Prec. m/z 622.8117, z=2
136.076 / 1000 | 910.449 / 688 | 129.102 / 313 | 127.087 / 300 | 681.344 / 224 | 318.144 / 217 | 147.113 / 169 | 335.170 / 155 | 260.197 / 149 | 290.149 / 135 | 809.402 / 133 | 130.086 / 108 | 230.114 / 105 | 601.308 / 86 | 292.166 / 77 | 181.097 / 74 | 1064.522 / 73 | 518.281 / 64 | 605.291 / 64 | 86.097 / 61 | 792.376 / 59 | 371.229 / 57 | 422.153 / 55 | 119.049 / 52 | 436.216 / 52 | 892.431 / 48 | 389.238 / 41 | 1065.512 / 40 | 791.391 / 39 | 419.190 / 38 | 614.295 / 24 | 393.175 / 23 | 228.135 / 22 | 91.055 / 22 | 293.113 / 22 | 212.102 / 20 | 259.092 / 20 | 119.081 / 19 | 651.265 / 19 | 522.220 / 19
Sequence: (carb)-YKTQYEELK
Assignment confidence: high, 99%
Runners-up: none
Chemical formula: C56H85N13O19
Calculated mass: 1243.6085 Da
Mass error: +0.3 ppm
Cleavages seen: 7 of 8
Protein match: Nucleoprotein TPR (TPR, P12270)
Protein positions: 1441-1449
Observed mass: 1243.609 Da
Residues the ladder does not order: Y1-K2
Ions assigned: 136.08 (Imm-Y), 910.45 (y7), 129.10 (y1-H2O), 681.34 (y5), 318.14 (b2-NH3), 147.11 (y1), 335.17 (b2), 260.20 (y2), 809.40 (y6), 130.09 (y1-NH3), 230.11 (TQ internal), 518.28 (y4), 86.10 (Imm-L/I), 792.38 (y6-NH3), 371.23 (y3-H2O), 422.15 (YEE internal), 436.22 (b3), 892.43 (y7-H2O), 389.24 (y3), 791.39 (y6-H2O), 419.19 (b3-NH3), 614.30 (parent-NH3^2+), 393.18 (TQY internal), 293.11 (YE internal), 212.10 (TQ-H2O internal), 259.09 (EE internal), 522.22 (TQYE internal)

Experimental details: This sample is of Homo sapiens origin. Experimental condition: strain: LoVo. Digestion: trypsin. The technique used to fragment the peptides was HCD.